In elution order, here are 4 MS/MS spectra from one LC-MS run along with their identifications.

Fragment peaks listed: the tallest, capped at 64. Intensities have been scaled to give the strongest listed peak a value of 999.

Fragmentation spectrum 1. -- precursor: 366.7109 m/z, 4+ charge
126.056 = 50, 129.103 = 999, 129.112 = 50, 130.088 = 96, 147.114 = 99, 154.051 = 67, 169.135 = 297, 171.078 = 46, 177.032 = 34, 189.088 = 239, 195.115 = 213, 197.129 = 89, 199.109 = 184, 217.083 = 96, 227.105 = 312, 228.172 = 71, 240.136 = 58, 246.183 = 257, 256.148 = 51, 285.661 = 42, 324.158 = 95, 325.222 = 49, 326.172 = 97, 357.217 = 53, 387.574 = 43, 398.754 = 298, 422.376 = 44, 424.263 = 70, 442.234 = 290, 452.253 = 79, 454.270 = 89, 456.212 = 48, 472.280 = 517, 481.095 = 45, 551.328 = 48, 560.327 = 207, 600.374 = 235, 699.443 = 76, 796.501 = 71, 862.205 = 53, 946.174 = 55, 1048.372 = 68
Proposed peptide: SEKPPEPVKPEVK
Estimated probability: 99%
Next best: none
PTMs: none; Precursor mass error: +7.7 ppm; Observed mass: 1462.814 Da
Fragment assignments: y1-18 129.103 | y1-17 130.088 | y1 147.114 | int. PV-28 169.135 | a2 189.088 | int. PP 195.115 | int. PV 197.129 | int. PE-28 199.109 | b2 217.083 | int. PE 227.105 | y2-18 228.172 | y2 246.183 | int. PPE 324.158 | int. EPV 326.172 | y3-18 357.217 | y7^2 398.754 | b4 442.234 | int. EKPP 452.253 | y4-18 454.270 | y4 472.280 | y10-18^2 551.328 | y10^2 560.327 | y5 600.374 | y6 699.443 | y7 796.501

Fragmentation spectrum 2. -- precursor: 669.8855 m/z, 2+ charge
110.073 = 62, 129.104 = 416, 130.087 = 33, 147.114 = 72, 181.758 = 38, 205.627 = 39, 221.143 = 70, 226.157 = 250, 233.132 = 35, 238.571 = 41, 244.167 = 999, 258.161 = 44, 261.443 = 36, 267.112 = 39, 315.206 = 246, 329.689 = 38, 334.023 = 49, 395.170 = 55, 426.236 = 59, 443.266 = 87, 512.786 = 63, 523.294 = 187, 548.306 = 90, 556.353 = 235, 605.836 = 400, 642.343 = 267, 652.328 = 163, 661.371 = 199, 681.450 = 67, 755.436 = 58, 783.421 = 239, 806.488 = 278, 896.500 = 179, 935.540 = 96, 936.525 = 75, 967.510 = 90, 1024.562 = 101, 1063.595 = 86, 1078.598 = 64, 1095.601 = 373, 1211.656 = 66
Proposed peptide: KFQEHIIQAPK
Estimated probability: 99%
Next best: none
PTMs: none; Precursor mass error: +8.1 ppm; Observed mass: 1337.756 Da
Fragment assignments: H immonium 110.073 | y1-18 129.104 | y1-17 130.087 | y1 147.114 | y2-18 226.157 | y2 244.167 | b2-18 258.161 | int. EH 267.112 | y3 315.206 | int. QEH 395.170 | y4-17 426.236 | y4 443.266 | b8^2 512.786 | y9-18^2 523.294 | b9^2 548.306 | y5 556.353 | y10^2 605.836 | b5-18 652.328 | precursor-17^2 661.371 | b6 783.421 | y7 806.488 | b7 896.500 | y8 935.540 | b8 1024.562 | y9 1063.595 | b9 1095.601

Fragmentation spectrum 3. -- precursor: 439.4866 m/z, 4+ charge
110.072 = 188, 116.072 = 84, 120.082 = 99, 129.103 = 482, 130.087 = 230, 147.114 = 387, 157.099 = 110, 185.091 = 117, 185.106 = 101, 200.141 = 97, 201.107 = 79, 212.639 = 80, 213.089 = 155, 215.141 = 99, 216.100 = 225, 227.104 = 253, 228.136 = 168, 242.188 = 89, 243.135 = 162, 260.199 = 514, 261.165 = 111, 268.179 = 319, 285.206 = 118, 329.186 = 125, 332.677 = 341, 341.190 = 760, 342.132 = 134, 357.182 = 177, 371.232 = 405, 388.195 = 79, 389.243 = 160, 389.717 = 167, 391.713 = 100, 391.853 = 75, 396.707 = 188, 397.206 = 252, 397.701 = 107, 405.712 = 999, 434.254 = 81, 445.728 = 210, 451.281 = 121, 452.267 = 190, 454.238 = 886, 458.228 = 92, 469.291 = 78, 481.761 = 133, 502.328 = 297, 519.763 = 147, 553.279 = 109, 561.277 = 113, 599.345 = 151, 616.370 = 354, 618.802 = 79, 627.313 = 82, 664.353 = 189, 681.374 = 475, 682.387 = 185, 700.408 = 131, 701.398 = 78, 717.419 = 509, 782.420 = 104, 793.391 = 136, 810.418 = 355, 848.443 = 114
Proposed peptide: KRPSPDEPMTNLELK
Estimated probability: 99%
Next best: none
PTMs: none; Precursor mass error: +8.0 ppm; Observed mass: 1753.917 Da
Fragment assignments: y1-18 129.103 | y1-17 130.087 | y1 147.114 | int. NL-28 200.141 | int. PD 213.089 | int. LE-28 215.141 | int. TN 216.100 | int. EP 227.104 | int. NL 228.136 | y2-18 242.188 | int. LE 243.135 | y2 260.199 | b2-17 268.179 | b2 285.206 | int. TNL 329.186 | b6-17^2 332.677 | b6^2 341.190 | int. PDE 342.132 | int. NLE 357.182 | y3-18 371.232 | y3 389.243 | b7-18^2 396.707 | b7^2 405.712 | b8-17^2 445.728 | b4-18 451.281 | b4-17 452.267 | b8^2 454.238 | int. TNLE 458.228 | b4 469.291 | y4 502.328 | b9^2 519.763 | b10-18^2 561.277 | y5-17 599.345 | y5 616.370 | b6-17 664.353 | b6 681.374 | y6 717.419 | a7 782.420 | b7-17 793.391 | b7 810.418

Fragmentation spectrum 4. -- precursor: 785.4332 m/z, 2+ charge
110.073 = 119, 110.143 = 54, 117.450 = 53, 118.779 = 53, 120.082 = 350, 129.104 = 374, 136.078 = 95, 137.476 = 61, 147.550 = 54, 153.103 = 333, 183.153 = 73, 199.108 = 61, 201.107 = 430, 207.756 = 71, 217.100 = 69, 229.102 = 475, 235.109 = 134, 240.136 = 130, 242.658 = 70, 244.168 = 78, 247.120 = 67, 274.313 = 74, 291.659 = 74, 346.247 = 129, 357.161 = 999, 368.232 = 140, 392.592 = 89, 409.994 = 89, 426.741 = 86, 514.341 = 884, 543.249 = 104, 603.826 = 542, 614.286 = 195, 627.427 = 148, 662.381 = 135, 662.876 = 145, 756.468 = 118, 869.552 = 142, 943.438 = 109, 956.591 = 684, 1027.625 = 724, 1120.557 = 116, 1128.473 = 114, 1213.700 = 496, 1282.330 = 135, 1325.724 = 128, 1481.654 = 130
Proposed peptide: PMQWASLELPAAKK
Estimated probability: 99%
Next best: none
PTMs: none; Precursor mass error: +8.5 ppm; Observed mass: 1568.852 Da
Fragment assignments: y1-18 129.104 | a2 201.107 | b2 229.102 | int. PAA 240.136 | y3 346.247 | b3 357.161 | int. PAAK 368.232 | y5 514.341 | b4 543.249 | b5 614.286 | y6 627.427 | y12-18^2 662.381 | y12-17^2 662.876 | y7 756.468 | y8 869.552 | b8 943.438 | y9 956.591 | y10 1027.625 | y11 1213.700

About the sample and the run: The sample was prepared from Homo sapiens. Fragmentation used: HCD.